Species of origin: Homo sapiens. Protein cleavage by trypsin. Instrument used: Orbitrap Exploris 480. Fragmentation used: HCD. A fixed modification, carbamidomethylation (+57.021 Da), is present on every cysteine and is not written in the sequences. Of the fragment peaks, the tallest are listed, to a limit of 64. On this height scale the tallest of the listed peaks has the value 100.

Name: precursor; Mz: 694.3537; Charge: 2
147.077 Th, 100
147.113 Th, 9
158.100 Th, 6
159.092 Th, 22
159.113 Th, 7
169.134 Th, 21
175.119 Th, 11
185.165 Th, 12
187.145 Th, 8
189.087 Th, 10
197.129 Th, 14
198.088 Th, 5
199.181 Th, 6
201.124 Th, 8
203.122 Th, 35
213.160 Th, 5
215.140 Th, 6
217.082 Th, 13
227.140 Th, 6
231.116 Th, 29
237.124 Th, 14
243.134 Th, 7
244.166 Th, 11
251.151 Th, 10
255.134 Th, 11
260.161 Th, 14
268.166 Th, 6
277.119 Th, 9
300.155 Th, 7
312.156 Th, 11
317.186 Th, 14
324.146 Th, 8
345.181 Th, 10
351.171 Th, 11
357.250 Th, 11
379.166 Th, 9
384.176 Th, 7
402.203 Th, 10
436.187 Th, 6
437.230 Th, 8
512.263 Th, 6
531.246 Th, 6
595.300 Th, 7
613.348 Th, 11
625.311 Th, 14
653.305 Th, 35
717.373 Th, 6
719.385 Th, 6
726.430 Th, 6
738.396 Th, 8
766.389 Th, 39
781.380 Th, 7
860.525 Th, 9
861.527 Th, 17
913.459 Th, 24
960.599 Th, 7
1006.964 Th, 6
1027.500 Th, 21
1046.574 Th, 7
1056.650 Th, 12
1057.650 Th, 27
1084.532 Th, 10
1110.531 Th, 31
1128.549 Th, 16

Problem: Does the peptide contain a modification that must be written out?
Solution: None to report.

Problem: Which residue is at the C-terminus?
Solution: Residue: glutamine (Q).

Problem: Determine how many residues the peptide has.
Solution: 11 residues long.

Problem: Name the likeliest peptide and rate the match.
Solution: {"DTLWHLFNTLQ": 0.99}

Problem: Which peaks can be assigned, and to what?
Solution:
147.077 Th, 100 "y1"
147.113 Th, 9 "?"
158.100 Th, 6 "?"
159.092 Th, 22 "immonium W"
159.113 Th, 7 "?"
169.134 Th, 21 "?"
175.119 Th, 11 "?"
185.165 Th, 12 "?"
187.145 Th, 8 "?"
189.087 Th, 10 "a2"
197.129 Th, 14 "?"
198.088 Th, 5 "?"
199.181 Th, 6 "?"
201.124 Th, 8 "?"
203.122 Th, 35 "?"
213.160 Th, 5 "?"
215.140 Th, 6 "?"
217.082 Th, 13 "b2"
227.140 Th, 6 "?"
231.116 Th, 29 "?"
237.124 Th, 14 "?"
243.134 Th, 7 "y2-NH3"
244.166 Th, 11 "?"
251.151 Th, 10 "?"
255.134 Th, 11 "?"
260.161 Th, 14 "y2"
268.166 Th, 6 "?"
277.119 Th, 9 "?"
300.155 Th, 7 "?"
312.156 Th, 11 "b3-H2O"
317.186 Th, 14 "?"
324.146 Th, 8 "?"
345.181 Th, 10 "?"
351.171 Th, 11 "?"
357.250 Th, 11 "?"
379.166 Th, 9 "?"
384.176 Th, 7 "?"
402.203 Th, 10 "?"
436.187 Th, 6 "?"
437.230 Th, 8 "internal LWH"
512.263 Th, 6 "internal HLFN"
531.246 Th, 6 "?"
595.300 Th, 7 "?"
613.348 Th, 11 "?"
625.311 Th, 14 "a5"
653.305 Th, 35 "b5"
717.373 Th, 6 "?"
719.385 Th, 6 "?"
726.430 Th, 6 "?"
738.396 Th, 8 "a6"
766.389 Th, 39 "b6"
781.380 Th, 7 "?"
860.525 Th, 9 "?"
861.527 Th, 17 "?"
913.459 Th, 24 "b7"
960.599 Th, 7 "?"
1006.964 Th, 6 "?"
1027.500 Th, 21 "b8"
1046.574 Th, 7 "?"
1056.650 Th, 12 "?"
1057.650 Th, 27 "?"
1084.532 Th, 10 "?"
1110.531 Th, 31 "b9-H2O"
1128.549 Th, 16 "b9"

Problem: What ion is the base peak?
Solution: What appears at m/z 147.077 is y1, namely the last residue (Q), charge 1+.

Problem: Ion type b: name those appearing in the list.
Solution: b2, b5, b6, b7, b8 and b9.

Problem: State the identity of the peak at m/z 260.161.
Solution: The peak at m/z 260.161 is assigned to y2, which represents the last 2 residues (LQ), charge 1+.